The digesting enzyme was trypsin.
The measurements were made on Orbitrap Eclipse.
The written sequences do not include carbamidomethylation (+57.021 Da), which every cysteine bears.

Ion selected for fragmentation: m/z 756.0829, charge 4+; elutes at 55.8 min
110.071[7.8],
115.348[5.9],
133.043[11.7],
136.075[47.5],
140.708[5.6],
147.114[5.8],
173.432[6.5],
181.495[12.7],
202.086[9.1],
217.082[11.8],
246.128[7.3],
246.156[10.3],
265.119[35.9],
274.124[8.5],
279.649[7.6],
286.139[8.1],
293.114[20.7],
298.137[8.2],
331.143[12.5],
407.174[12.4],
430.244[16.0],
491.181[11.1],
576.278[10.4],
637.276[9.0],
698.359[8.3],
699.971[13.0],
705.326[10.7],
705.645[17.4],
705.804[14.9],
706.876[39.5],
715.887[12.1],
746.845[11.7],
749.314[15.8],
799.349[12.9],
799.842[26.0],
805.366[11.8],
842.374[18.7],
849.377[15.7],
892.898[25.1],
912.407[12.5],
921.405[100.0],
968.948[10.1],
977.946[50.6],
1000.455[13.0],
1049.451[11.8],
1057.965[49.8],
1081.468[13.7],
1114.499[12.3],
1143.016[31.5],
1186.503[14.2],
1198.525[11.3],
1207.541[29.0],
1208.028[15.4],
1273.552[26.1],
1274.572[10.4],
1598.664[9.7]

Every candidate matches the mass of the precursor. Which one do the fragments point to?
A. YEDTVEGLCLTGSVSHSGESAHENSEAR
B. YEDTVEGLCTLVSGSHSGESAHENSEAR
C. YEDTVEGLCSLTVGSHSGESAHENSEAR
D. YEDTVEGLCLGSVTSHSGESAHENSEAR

Candidate D, YEDTVEGLCLGSVTSHSGESAHENSEAR.

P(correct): 99%
Fragment matches: {"y2": 246.156, "y5": 576.278, "y6": 705.326, "y7": 842.374, "y9": 1000.455, "y11": 1186.503, "y12": 1273.552, "y12^2": 637.276, "y13^2": 705.804, "y14^2": 749.314, "y15": 1598.664, "y15^2": 799.842, "y16^2": 849.377, "y17^2": 892.898, "y18^2": 921.405, "y19^2": 977.946, "y20^2": 1057.965, "y20^3": 705.645, "y21^2": 1114.499, "y22^2": 1143.016, "y23^2": 1207.541, "y23^3": 805.366, "b2": 293.114, "y18-18^2": 912.407, "y19-18^2": 968.948, "y20-17^2": 1049.451, "y23-18^2": 1198.525, "b4-18": 491.181, "b21-18^2": 1081.468, "a2": 265.119, "internal DT": 217.082, "internal LC-28": 246.128, "internal LC": 274.124, "internal VEG": 286.139, "internal GLC": 331.143, "imm H": 110.071, "imm C(cam)": 133.043, "imm Y": 136.075}